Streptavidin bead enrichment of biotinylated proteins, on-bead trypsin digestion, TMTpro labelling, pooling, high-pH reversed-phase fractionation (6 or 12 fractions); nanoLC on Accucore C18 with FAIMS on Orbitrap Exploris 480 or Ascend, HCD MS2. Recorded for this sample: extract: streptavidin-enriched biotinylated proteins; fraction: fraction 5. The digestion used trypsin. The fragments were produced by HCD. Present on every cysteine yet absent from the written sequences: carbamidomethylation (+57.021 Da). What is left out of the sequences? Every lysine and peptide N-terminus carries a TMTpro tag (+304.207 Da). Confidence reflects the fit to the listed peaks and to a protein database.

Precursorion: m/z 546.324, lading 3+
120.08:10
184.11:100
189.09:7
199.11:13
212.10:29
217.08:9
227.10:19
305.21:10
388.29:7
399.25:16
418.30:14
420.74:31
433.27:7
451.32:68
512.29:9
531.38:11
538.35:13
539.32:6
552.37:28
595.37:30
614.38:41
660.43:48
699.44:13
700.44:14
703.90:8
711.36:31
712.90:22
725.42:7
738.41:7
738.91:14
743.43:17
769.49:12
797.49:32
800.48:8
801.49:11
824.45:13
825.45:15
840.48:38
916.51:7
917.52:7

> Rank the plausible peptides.
LLEHPEYK
Reliability: high
Other candidates: nothing close

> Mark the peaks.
{"451.32": "y1", "614.38": "y2", "743.43": "y3", "840.48": "y4", "420.74": "y4++", "418.30": "b1", "531.38": "b2", "660.43": "b3", "797.49": "b4", "399.25": "b4++", "512.29": "b6++", "725.42": "y3-H2O", "769.49": "a4", "199.11": "internal-PE-CO", "227.10": "internal-PE", "305.21": "cleaved tag"}

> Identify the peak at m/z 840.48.
The signal at m/z 840.48 corresponds to y4, namely the last 4 residues (PEYK), charge 1+.

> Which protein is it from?
FAST kinase domain-containing protein 4 (Tbrg4, Q91YM4), residues 461 to 468.